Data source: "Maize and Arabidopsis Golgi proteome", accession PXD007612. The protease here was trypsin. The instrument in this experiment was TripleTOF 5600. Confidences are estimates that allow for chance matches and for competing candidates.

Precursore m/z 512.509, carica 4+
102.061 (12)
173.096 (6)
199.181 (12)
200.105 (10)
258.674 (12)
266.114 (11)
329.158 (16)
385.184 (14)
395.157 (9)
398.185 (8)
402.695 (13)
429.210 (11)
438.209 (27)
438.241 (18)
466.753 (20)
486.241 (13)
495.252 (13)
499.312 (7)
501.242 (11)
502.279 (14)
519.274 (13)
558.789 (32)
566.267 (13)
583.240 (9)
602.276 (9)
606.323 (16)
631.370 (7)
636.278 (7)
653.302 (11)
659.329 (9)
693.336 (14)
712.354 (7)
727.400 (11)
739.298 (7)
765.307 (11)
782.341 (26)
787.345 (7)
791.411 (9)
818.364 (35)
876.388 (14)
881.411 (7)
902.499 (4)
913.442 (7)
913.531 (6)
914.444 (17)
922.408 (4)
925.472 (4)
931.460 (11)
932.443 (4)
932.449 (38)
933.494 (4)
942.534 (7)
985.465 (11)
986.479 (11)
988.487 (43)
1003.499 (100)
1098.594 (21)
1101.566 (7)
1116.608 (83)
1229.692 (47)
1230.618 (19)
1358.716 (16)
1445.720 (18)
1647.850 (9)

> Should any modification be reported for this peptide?
Nope.

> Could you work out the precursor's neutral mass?
Evaluating 4 × (m/z − 1.00728) gives 2046.007 Da.

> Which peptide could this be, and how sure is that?
AQEATTSEILAGEDDRGRK (0.99)

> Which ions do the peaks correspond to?
1003.50 [y9+] | 1116.61 [y10+] | 1229.69 [y11+] | 988.49 [y18++] | 932.45 [y8+] | 818.36 [b8+] | 558.79 [y10++] | 438.21 [y7++] | 1098.59 [y10-H2O+] | 466.75 [y8++] | 1445.72 [y13+] | 914.44 [b9-NH3+] | 606.32 [y11-H2O++] | 329.16 [b3+] | 1358.72 [y12+] | 258.67 [y4++] | 501.24 [b5+] | 429.21 [y7-H2O++] | 986.48 [y9-NH3+] | 931.46 [b9+] | 985.47 [y9-H2O+] | 200.11 [b2+] | 1647.85 [y15+] | 602.28 [b6+] | 659.33 [y18+++] | 499.31 [y4-NH3+] | 631.37 [y5+] | 913.44 [b9-H2O+] | 173.10 [int(AT)]

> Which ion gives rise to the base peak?
The annotation at m/z 1003.499 is y9+, which stands for the last 9 residues (AGEDDRGRK), charge 1+.